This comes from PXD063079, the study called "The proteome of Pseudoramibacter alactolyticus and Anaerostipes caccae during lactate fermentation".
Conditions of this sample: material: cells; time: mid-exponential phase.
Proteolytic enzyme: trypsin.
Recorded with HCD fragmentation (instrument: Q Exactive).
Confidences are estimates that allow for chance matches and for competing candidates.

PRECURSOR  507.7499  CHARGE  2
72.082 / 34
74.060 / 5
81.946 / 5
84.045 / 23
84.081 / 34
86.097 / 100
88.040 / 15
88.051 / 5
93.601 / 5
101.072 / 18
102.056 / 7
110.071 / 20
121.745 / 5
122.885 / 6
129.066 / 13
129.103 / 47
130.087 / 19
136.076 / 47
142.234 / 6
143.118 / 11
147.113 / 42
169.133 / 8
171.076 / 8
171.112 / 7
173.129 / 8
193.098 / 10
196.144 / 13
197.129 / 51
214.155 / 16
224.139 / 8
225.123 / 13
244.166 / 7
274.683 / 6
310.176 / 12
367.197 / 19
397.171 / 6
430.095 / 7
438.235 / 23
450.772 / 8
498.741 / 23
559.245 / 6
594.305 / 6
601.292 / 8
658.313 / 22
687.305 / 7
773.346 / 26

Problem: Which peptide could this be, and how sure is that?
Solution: QLDGYAGYK
Match probability: 99%

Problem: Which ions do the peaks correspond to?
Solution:
  147.113 y1
  310.176 y2
  367.197 y3
  438.235 y4
  601.292 y5
  658.313 y6
  773.346 y7
  129.103 y1-18
  130.087 y1-17
  224.139 b2-18
  225.123 b2-17
  397.171 b4-17
  559.245 b5-18
  687.305 b7-18
  101.072 a1
  214.155 a2
  498.741 parent-18^2
  129.066 int(AG)
  84.045 imm(Q-17)
  84.081 imm(K-17)
  86.097 imm(L/I)
  88.040 imm(D)
  136.076 imm(Y)

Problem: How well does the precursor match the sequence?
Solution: m/z calculated: 507.7482. Resulting error: +3.4 ppm.